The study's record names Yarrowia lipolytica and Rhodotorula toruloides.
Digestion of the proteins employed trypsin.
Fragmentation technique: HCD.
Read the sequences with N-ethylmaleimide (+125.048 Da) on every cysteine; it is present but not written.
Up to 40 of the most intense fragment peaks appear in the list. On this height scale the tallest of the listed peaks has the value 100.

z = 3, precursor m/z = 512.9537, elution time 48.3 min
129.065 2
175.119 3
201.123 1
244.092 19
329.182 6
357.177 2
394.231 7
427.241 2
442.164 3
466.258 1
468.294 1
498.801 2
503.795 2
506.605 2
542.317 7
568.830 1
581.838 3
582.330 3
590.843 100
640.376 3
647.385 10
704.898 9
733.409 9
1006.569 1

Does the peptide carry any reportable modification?
No, there is none to report.

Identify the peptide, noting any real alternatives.
AGDLPSSLRPGTPLR
ID confidence: 0.99
Runners-up: none in contention

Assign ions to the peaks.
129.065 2 b2
175.119 3 y1
201.123 1 int(SL)
244.092 19 b3
329.182 6 a4
357.177 2 b4
394.231 7 ?
427.241 2 ?
442.164 3 ?
466.258 1 ?
468.294 1 y4-H2O
498.801 2 y9 2+
503.795 2 ?
506.605 2 ?
542.317 7 y10 2+
568.830 1 ?
581.838 3 y11-H2O 2+
582.330 3 y11-NH3 2+
590.843 100 y11 2+
640.376 3 y6
647.385 10 y12 2+
704.898 9 y13 2+
733.409 9 y14 2+
1006.569 1 ?

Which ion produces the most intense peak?
The ion y11 2+ gives the peak at m/z 590.843; it corresponds to the last 11 residues (PSSLRPGTPLR), charge 2+.

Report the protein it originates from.
RHTO0S17e00342g1_1 (RHTO0S_17e00342g, A0A061BEB6, Rhodotorula toruloides), residues 816 to 830; it is shared, with other genes numbering 2.

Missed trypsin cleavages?
Zero.